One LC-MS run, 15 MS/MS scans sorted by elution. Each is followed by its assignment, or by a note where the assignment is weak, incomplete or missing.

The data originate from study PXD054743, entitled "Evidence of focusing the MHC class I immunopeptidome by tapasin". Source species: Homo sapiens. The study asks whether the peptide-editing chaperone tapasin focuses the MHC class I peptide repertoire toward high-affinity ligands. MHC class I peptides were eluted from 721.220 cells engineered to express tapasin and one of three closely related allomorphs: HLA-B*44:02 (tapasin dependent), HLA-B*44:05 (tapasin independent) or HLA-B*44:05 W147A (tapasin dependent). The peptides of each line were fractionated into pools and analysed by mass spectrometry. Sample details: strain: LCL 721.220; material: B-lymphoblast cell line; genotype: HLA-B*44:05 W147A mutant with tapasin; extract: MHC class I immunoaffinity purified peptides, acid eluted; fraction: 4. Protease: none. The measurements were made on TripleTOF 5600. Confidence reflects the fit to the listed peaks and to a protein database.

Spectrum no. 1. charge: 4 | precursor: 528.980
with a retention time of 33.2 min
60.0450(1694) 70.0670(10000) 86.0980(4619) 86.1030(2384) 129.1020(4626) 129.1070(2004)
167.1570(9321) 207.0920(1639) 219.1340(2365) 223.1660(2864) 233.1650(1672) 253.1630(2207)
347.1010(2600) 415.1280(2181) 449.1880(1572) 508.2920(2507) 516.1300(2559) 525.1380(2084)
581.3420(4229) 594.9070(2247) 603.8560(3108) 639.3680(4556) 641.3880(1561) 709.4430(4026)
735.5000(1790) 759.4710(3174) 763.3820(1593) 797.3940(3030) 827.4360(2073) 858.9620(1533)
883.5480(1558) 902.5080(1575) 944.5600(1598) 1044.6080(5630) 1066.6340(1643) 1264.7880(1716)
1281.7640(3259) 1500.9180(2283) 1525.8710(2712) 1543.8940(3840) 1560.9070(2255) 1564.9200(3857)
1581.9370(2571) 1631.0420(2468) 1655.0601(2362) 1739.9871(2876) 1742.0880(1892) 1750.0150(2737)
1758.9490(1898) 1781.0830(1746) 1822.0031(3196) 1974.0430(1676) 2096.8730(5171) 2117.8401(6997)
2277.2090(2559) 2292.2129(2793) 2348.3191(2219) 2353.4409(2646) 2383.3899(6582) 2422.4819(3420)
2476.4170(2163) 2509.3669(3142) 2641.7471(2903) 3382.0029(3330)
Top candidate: no peptide assigned

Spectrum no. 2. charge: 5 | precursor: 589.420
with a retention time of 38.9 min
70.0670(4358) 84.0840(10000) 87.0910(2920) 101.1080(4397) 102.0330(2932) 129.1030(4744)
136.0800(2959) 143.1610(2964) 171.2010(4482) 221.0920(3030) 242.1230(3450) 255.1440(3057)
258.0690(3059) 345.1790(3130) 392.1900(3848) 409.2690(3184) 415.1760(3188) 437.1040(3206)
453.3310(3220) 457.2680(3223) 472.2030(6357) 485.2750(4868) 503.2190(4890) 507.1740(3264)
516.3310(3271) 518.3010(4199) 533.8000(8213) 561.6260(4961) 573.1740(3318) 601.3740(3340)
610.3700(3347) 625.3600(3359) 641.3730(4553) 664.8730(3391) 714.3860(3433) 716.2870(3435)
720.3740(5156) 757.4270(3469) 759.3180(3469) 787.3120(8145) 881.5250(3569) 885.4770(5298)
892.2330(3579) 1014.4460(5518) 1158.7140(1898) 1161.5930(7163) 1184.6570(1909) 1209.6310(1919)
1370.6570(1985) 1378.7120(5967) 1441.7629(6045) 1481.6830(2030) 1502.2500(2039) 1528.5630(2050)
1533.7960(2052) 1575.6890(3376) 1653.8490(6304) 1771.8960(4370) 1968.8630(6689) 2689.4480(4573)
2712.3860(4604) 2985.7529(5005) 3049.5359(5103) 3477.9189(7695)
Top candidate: no peptide assigned

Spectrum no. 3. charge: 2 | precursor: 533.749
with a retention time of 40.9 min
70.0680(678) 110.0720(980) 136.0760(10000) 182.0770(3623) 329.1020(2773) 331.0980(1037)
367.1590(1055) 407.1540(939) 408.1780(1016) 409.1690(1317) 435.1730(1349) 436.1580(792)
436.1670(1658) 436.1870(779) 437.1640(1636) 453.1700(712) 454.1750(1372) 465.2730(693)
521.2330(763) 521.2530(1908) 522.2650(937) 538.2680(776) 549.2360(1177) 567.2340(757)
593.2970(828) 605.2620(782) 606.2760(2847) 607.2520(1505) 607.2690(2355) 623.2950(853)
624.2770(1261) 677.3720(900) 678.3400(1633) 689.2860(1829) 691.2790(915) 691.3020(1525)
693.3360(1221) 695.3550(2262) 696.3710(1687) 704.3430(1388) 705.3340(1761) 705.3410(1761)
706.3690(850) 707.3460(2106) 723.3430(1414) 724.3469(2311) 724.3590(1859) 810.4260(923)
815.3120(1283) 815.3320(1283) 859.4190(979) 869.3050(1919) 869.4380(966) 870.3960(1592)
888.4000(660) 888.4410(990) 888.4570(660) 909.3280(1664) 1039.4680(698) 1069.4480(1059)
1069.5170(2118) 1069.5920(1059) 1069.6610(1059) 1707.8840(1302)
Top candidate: unassigned

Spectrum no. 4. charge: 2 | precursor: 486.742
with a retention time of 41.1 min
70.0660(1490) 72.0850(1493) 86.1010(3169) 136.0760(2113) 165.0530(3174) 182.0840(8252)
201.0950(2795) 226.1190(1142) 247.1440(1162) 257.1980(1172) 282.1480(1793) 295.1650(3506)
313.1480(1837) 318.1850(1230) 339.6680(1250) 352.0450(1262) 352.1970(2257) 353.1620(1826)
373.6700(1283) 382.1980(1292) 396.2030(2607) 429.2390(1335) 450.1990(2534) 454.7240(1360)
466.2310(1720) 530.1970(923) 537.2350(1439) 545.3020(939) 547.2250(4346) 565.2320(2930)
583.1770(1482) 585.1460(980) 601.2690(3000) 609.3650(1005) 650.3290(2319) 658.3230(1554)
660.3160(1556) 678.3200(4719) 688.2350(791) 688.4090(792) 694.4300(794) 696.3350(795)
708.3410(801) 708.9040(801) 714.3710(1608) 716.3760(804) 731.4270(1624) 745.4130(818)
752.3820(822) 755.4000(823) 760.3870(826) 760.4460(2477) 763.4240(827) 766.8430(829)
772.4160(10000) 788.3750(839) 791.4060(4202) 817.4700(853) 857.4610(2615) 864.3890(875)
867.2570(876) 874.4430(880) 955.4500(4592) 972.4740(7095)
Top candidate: none found

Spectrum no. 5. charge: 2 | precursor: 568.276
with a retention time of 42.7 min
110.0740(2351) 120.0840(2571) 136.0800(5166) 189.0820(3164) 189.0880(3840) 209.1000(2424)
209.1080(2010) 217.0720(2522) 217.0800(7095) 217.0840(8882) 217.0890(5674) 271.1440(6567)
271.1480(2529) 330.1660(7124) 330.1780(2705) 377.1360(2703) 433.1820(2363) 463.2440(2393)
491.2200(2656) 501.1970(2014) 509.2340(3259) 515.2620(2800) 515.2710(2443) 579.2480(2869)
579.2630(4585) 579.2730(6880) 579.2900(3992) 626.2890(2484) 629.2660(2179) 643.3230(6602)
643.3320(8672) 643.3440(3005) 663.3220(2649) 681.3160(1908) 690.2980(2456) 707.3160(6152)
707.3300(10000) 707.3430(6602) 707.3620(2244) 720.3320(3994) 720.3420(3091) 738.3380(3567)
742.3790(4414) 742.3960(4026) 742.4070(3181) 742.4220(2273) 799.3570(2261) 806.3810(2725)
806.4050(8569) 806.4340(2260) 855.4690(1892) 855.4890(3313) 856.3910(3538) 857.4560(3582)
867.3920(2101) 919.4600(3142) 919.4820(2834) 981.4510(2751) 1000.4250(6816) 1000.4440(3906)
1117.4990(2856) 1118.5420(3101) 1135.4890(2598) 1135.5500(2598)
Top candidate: SELVQAM[Oxidation]RW (0.70); or none of these (0.30)
Ion assignments:
189.0880 → a2
217.0800 → b2
330.1660 → b3
515.2710 → y4-64
579.2730 → y4
643.3320 → y5-64
690.2980 → y5-17
707.3300 → y5
742.3960 → y6-64
806.4050 → y6
855.4890 → y7-64
919.4820 → y7
1135.5500 → prec

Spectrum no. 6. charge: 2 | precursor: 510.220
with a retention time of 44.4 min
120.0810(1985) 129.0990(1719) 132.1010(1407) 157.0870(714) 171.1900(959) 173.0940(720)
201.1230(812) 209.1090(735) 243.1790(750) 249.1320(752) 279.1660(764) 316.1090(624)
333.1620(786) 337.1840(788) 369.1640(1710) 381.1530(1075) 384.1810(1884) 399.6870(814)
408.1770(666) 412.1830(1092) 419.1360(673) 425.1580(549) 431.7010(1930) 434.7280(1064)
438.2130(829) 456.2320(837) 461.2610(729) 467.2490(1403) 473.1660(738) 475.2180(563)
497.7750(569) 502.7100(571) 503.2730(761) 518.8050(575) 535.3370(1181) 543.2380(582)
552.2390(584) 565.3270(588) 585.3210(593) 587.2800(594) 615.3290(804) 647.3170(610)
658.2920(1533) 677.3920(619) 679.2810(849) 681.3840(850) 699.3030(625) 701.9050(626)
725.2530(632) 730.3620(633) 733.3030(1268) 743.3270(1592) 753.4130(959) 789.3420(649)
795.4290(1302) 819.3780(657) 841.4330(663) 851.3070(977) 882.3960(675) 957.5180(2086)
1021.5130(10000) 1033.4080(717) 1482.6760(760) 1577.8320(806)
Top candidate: no confident match

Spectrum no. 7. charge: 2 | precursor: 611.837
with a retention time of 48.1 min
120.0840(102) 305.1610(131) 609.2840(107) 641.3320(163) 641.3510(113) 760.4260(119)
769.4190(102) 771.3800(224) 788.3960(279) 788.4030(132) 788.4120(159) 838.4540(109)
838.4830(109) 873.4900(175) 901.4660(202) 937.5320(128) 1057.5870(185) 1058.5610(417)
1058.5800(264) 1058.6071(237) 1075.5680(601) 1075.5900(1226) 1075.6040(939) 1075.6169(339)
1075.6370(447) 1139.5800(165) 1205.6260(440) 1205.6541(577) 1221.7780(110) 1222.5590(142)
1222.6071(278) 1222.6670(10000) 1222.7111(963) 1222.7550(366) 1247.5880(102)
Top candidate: REVQGAFLRF (0.90)
Elemental formula: C56H87N17O14 | Calculated monoisotopic mass: 1221.6618 Da | Matched intensity: 56% | Stretches of unproven order: R1-E2, Q4-A6, L8-R9
Ion assignments:
305.1610 → y2-17
641.3320 → b6
771.3800 → b7-17
788.4030 → b7
838.4540 → y7
937.5320 → y8
1057.5870 → b9
1058.6071 → b9 isotope
1222.6670 → prec

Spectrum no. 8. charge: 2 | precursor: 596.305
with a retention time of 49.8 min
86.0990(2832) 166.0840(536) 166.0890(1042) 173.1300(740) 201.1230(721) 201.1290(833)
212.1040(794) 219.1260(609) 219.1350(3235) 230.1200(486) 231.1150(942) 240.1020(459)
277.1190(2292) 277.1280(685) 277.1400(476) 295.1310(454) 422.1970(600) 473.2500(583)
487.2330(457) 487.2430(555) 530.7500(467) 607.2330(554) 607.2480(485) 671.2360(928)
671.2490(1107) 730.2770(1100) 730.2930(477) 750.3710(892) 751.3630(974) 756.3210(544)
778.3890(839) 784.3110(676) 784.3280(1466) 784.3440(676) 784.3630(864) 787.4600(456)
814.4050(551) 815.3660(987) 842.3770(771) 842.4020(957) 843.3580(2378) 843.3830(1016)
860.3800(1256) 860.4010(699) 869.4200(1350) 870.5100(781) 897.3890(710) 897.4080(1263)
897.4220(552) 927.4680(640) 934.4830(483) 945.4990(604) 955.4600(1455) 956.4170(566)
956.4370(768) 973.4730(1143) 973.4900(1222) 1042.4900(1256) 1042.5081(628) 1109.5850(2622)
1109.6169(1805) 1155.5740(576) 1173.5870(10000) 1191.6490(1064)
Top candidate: QEM[Oxidation]ERGLLSL (0.95)
Elemental formula: C49H86N14O18S | Calculated monoisotopic mass: 1190.5965 Da | Matched intensity: 30% | Stretches of unproven order: Q1-E2, E4-L7
Ion assignments:
86.0990 → Imm-L/I
201.1230 → y2-18
219.1350 → y2
230.1200 → a2
240.1020 → b2-18
422.1970 → b7-17^2+
487.2430 → b8^2+
530.7500 → b9^2+
730.2770 → b6-17
787.4600 → y7
842.3770 → b7-18
843.3580 → b7-17
860.4010 → b7
870.5100 → y8-64
934.4830 → y8
955.4600 → b8-18
956.4370 → b8-17
973.4730 → b8
1042.4900 → b9-18

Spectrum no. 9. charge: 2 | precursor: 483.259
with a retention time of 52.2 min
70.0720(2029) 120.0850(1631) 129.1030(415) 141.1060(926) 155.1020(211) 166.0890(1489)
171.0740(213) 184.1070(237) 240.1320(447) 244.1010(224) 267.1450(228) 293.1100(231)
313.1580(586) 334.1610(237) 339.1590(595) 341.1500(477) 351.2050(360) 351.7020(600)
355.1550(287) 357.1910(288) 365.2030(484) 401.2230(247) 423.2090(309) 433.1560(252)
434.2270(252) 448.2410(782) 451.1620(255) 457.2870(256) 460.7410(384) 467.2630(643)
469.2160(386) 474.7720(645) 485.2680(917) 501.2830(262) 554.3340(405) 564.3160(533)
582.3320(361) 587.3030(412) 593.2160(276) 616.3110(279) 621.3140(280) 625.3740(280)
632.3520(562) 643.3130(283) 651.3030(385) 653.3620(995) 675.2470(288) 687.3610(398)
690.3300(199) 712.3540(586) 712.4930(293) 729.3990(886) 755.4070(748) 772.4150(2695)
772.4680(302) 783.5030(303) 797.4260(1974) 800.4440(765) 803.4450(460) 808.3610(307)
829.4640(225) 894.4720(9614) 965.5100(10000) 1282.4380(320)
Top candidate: APNEKLFF (0.85); or none of these (0.15)
Elemental formula: C47H68N10O12 | Calculated monoisotopic mass: 964.5018 Da | Matched intensity: 54% | Stretches of unproven order: N3-E4, K5-L6
Ion assignments:
141.1060 → a2
166.0890 → y1
313.1580 → y2
341.1500 → int(PNE)
554.3340 → y4
582.3320 → int(PNEKL)
625.3740 → a6
653.3620 → b6
729.3990 → int(PNEKLF)
797.4260 → y6
800.4440 → b7
894.4720 → y7
965.5100 → prec

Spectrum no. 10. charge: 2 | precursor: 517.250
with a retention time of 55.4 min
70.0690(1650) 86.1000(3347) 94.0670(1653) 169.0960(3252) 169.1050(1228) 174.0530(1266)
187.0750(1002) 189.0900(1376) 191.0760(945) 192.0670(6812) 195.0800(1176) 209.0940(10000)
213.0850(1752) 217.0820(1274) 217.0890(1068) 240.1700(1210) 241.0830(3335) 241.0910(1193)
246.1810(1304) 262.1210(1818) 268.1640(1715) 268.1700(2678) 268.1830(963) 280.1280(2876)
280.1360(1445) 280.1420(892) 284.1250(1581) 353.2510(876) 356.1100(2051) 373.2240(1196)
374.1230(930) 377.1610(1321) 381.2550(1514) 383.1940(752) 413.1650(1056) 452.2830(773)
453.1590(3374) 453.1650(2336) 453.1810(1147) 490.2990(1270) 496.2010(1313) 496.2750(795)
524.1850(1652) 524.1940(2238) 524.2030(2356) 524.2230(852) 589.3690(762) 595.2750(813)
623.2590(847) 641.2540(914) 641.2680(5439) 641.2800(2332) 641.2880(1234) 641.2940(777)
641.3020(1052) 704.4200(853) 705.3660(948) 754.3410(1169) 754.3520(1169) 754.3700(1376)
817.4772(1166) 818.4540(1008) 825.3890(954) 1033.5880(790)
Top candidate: no confident match

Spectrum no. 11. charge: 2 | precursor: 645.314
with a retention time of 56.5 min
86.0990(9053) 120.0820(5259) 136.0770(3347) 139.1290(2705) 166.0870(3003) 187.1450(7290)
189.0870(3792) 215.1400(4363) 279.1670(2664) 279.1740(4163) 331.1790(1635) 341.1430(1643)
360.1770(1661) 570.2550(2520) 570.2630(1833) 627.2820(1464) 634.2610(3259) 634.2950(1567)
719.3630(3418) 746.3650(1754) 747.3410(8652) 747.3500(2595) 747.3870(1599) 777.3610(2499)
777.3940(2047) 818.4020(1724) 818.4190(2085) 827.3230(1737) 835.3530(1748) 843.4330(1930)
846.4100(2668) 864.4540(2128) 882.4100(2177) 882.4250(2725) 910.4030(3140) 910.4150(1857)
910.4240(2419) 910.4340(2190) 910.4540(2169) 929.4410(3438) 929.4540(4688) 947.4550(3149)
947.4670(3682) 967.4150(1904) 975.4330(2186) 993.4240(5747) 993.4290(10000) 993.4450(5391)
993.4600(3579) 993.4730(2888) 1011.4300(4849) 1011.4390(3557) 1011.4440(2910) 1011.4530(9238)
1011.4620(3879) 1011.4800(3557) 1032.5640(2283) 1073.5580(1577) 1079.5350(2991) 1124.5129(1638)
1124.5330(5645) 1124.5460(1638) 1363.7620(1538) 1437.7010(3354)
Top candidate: SEM[Oxidation]NRIYTLF (0.95)
Elemental formula: C57H88N14O18S | Calculated monoisotopic mass: 1288.6122 Da | Matched intensity: 33% | Stretches of unproven order: S1-E2, M3-R5
Ion assignments:
86.0990 → Imm-L/I
120.0820 → Imm-F
136.0770 → Imm-Y
166.0870 → y1
189.0870 → a2
279.1670 → y2
570.2630 → b5-64
634.2610 → b5
747.3410 → b6
846.4100 → b7-64
882.4100 → a7
910.4030 → b7
947.4550 → b8-64
993.4450 → b8-18
1011.4530 → b8
1073.5580 → y8
1124.5460 → b9

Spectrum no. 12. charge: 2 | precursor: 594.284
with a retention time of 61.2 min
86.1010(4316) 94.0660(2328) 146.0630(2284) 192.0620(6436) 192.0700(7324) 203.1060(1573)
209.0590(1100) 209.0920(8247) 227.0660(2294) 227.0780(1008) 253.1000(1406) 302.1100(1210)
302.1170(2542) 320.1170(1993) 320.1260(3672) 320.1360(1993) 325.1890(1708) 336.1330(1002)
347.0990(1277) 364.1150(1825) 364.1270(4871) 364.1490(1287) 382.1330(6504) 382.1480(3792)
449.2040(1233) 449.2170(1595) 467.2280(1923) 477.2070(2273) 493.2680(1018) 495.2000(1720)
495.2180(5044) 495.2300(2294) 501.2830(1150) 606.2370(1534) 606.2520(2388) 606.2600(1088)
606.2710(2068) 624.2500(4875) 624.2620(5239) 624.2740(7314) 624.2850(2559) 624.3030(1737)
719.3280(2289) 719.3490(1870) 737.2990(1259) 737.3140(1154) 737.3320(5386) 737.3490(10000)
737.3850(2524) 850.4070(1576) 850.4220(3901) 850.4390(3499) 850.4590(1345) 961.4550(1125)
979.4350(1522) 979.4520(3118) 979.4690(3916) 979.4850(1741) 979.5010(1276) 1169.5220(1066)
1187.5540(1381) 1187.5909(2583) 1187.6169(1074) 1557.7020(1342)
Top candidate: no reliable match

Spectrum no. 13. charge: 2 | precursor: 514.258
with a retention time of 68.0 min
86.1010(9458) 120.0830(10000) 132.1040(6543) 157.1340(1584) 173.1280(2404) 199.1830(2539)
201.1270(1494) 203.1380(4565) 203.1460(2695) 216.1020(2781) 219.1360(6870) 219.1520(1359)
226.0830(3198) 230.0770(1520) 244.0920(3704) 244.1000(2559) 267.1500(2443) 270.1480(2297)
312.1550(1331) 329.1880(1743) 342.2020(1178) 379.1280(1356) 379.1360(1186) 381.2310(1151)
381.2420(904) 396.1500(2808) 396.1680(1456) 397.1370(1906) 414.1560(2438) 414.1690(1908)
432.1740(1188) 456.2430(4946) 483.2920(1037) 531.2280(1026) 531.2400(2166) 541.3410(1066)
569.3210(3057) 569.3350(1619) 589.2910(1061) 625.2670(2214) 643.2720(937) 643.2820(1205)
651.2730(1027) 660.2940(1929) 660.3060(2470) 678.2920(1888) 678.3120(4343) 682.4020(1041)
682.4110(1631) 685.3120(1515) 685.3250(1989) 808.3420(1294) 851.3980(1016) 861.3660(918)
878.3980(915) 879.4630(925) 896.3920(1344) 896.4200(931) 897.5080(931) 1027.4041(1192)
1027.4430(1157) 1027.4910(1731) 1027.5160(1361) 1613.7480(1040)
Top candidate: NESTVFFAI (0.95)
Elemental formula: C48H70N10O15 | Calculated monoisotopic mass: 1026.5022 Da | Matched intensity: 33% | Stretches of unproven order: N1-E2, S3-T4
Ion assignments:
120.0830 → Imm-F
132.1040 → y1
203.1380 → y2
216.1020 → a2
226.0830 → b2-18
244.0920 → b2
414.1560 → b4-18
432.1740 → b4
531.2400 → b5
660.2940 → b6-18
678.3120 → b6
808.3420 → b7-17
878.3980 → b8-18
896.4200 → b8
1027.5160 → prec

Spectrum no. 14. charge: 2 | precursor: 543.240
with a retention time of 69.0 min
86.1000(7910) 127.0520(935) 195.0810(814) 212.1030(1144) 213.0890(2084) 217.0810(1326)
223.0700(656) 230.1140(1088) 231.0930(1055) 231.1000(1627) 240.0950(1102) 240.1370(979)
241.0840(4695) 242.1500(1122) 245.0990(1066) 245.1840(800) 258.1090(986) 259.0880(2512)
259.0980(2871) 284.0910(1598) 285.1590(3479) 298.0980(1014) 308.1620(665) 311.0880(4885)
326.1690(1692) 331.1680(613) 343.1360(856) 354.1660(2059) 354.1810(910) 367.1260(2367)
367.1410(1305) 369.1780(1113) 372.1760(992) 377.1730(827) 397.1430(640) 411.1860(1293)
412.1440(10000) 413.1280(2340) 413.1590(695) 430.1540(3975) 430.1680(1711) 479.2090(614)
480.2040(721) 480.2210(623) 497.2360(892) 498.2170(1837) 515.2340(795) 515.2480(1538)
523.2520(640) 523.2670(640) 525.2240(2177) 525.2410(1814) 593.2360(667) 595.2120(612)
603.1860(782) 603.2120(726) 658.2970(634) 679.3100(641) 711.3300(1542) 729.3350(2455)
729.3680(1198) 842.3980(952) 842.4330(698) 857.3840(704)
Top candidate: no confident match

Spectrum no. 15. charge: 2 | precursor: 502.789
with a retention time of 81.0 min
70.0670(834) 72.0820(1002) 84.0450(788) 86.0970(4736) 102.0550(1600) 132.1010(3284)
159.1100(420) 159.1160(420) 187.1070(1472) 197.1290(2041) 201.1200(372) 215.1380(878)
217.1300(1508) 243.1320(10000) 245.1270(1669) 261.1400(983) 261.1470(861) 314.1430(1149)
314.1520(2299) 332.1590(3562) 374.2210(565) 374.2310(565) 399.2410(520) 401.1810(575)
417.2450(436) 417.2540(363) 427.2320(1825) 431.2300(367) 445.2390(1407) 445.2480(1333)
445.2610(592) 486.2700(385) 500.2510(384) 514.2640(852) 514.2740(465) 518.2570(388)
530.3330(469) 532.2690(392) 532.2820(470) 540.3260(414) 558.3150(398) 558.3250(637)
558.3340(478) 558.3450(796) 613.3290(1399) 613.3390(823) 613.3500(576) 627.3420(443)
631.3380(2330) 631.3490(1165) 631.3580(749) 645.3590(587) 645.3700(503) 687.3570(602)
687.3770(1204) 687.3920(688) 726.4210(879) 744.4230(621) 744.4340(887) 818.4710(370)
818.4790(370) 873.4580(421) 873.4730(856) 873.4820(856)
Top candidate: VSPFSLLEL (0.95)
Elemental formula: C48H77N9O14 | Calculated monoisotopic mass: 1003.5590 Da | Matched intensity: 62% | Stretches of unproven order: V1-S2, P3-F4
Ion assignments:
70.0670 → Imm-P
72.0820 → Imm-V
84.0450 → Imm-E-18
86.0970 → Imm-L/I
102.0550 → Imm-E
132.1010 → y1
159.1100 → a2
187.1070 → b2
201.1200 → int(SL)
217.1300 → int(PF-28)
243.1320 → y2-18
245.1270 → int(PF)
261.1470 → y2
314.1520 → int(SPF-18)
332.1590 → int(SPF)
374.2310 → y3
431.2300 → b4
445.2480 → int(PFSL)
500.2510 → b5-18
518.2570 → b5
558.3340 → int(PFSLL)
613.3390 → b6-18
631.3490 → b6
687.3770 → int(PFSLLE)
726.4210 → b7-18
744.4340 → b7
818.4710 → y7
873.4730 → b8